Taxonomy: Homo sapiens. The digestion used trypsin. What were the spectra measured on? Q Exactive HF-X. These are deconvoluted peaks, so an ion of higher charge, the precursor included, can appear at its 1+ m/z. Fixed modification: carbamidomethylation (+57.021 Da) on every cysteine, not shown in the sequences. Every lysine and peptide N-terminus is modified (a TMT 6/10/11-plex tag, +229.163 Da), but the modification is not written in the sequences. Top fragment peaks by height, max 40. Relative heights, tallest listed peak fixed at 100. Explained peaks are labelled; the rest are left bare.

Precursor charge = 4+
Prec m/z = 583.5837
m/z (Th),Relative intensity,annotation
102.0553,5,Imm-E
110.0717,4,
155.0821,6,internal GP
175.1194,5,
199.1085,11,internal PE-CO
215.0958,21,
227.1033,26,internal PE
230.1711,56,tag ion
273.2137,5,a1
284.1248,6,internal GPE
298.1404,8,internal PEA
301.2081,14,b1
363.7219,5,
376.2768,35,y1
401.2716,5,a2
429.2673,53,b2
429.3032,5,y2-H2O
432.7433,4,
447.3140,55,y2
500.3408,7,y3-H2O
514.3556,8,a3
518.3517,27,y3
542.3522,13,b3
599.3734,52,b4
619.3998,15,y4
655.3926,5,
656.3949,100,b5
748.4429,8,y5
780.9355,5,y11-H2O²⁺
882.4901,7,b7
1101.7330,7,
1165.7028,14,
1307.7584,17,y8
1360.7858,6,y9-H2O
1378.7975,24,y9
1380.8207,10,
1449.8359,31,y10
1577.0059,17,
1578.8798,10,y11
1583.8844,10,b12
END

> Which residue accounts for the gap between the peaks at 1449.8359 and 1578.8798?
gap=129.0439; residue=glutamate (E); residue mass=129.0426

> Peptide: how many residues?
Its length is 17 residues.

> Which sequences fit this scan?
AQLGGPEAAKSDETAAK, probability 0.99

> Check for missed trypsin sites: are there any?
Total missed: 1 (after K10).